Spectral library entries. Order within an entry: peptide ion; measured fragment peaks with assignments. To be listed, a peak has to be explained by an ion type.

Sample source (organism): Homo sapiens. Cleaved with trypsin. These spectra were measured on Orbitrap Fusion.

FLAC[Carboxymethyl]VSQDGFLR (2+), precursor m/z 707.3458
120.0812|62 [imm(F)] 157.1340|9 [int LA-28] 175.1196|17 [y1] 185.1292|21 [int LA] 205.0655|8 [int AC[Carboxymethyl]-28]
233.0602|10 [int AC[Carboxymethyl]] 233.1659|100 [a2] 261.1612|66 [b2] 332.1290|6 [int AC[Carboxymethyl]V] 332.1996|18 [b3]
346.1470|6 [int LAC[Carboxymethyl]] 492.2961|40 [y4] 589.3140|6 [y5-18] 607.3229|13 [y5] 718.3599|8 [y6-17]
735.3837|13 [y6] 822.4150|91 [y7] 921.4819|38 [y8] 1064.4967|7 [y9-18] 1082.4993|43 [y9]
1153.5347|82 [y10]
How sure: high, 99%

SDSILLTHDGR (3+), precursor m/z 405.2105
110.0722|26 [imm(H)] 158.0934|8 [y1-17] 173.1299|87 [int SI-28] 175.0728|35 [a2] 175.1211|16 [y1]
185.0570|6 [b2-18] 199.1821|30 [int IL-28] 201.1251|30 [int SI] 203.0680|37 [b2] 227.1769|14 [int IL]
232.1421|100 [y2] 239.1160|20 [int TH] 242.6184|38 [y4(2+)] 253.0943|16 [int HD] 272.0895|10 [b3-18]
284.1352|5 [y5-18(2+)] 293.1421|24 [y5(2+)] 330.1439|5 [y3-17] 347.1703|30 [y3] 354.1442|8 [int THD]
467.2038|5 [y4-17] 484.2304|25 [y4] 567.2700|5 [y5-18] 585.2787|60 [y5] 698.3623|35 [y6]
811.4507|25 [y7]
How sure: high, 99%

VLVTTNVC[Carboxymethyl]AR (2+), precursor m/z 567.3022
173.1285|11 [int VT-28] 175.1194|19 [y1] 185.1649|69 [a2] 201.1238|12 [int VT] 213.1599|66 [b2]
407.1727|8 [y3] 506.2428|9 [y4] 620.2853|18 [y5] 721.3332|34 [y6] 822.3821|88 [y7]
921.4502|100 [y8] 1034.5294|10 [y9]
How sure: high, 99%